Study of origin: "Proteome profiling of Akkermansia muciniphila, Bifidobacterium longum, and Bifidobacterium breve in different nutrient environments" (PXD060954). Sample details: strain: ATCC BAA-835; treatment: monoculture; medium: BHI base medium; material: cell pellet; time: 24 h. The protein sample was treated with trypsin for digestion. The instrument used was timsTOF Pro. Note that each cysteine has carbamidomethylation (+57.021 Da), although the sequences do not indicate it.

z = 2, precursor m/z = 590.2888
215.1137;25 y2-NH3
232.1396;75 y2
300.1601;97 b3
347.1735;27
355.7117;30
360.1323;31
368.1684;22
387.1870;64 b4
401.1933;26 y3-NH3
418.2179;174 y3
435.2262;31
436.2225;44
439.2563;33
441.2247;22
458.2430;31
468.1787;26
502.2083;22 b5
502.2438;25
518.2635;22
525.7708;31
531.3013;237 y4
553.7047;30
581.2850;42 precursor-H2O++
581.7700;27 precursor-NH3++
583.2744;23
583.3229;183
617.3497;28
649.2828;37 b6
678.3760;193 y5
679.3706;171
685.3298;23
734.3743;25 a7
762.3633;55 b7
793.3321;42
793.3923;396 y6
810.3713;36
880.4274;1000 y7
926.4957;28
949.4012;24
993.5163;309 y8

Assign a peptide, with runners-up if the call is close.
DALSDFLWGR
Confidence: 99%

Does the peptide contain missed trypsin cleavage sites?
None present.